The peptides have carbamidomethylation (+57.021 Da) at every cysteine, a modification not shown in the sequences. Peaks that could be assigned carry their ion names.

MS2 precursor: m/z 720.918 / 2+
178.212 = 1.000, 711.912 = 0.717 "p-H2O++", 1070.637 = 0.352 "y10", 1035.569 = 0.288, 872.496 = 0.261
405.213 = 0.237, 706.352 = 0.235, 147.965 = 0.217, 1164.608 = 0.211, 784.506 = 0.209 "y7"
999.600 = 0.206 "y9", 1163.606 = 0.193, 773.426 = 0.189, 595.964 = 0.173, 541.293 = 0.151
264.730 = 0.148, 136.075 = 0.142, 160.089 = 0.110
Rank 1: QK(+114.04)ASQNLVVLAR
Conf.: fairly confident, 90%
PTMs: a diglycine remnant of ubiquitin on K2
Chemical formula: C61H109N21O19
Monoisotopic mass: 1439.8209 Da
Bonds covered: 3 of 11
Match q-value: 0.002
Precursor neutral mass: 1439.821 Da
Order not fixed by the main ion series: Q1-K2, S4-Q5, N6-R12

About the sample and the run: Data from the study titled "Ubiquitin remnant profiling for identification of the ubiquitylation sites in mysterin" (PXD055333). The sample was taken from Homo sapiens. Conditions of this sample: strain: HEK293T; material: cells; genotype: mysterin ATPase mutant (K2426A/K2775A) overexpression; extract: K-ε-GG ubiquitin remnant peptide enrichment. Peptides were generated by digestion with trypsin. Instrument and fragmentation method: Orbitrap Fusion Lumos, HCD.